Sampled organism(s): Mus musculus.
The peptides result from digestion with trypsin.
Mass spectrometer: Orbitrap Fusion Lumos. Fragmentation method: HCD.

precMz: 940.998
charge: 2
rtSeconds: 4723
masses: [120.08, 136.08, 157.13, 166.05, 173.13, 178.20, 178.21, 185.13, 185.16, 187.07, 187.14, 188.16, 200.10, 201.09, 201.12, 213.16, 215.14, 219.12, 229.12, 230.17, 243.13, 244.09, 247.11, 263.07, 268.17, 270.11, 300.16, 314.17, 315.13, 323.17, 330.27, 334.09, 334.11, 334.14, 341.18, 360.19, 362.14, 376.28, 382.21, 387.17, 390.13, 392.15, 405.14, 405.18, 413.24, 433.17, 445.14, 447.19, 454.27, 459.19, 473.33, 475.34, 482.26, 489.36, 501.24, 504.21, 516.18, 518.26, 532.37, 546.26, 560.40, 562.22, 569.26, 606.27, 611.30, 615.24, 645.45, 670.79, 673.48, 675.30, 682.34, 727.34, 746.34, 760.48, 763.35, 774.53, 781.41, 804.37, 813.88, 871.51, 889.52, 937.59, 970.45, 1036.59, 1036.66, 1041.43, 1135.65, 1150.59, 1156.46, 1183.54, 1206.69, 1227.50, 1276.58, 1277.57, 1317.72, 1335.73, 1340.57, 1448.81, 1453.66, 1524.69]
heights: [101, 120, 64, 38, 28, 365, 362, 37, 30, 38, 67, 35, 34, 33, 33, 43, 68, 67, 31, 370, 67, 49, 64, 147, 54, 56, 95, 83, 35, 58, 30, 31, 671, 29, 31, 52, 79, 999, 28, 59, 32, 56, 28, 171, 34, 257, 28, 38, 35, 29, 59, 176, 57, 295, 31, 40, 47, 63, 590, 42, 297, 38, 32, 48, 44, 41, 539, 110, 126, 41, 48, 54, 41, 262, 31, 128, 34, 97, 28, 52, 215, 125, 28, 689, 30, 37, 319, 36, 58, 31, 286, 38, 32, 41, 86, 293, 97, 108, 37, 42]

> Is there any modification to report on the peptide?
Yes. Modification list: oxidation on M3 and a TMT 6/10/11-plex tag on K15.

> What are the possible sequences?
ADM[Oxidation]VIEAVFEDLGVK[TMT6plex]
Certainty: high, 99%

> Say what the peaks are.
120.08  imm. F
185.16  VI-28 internal
187.07  b2
201.09  EA internal
201.12  DL-28 internal
213.16  VI internal
215.14  IE-28 internal
219.12  M[Oxidation]V-28 internal
229.12  DL internal
230.17  tag ion
243.13  IE internal
247.11  M[Oxidation]V internal
263.07  DM[Oxidation] internal
270.11  b3-64
300.16  EAV internal
314.17  IEA internal
334.11  b3
360.19  M[Oxidation]VI internal
362.14  DM[Oxidation]V internal
376.28  y1
392.15  FED internal
405.18  a4
413.24  VIEA internal
433.17  b4
475.34  y2
482.26  b5-64
518.26  a5
532.37  y3
546.26  b5
611.30  b6-64
645.45  y4
675.30  b6
682.34  b7-64
746.34  b7
760.48  y5
781.41  b8-64
871.51  y6-18
889.52  y6
1036.59  y7
1135.65  y8
1206.69  y9
1317.72  y10-18
1335.73  y10
1448.81  y11

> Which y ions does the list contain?
y1, y2, y3, y4, y5, y6, y7, y8, y9, y10 and y11.

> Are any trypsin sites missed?
None.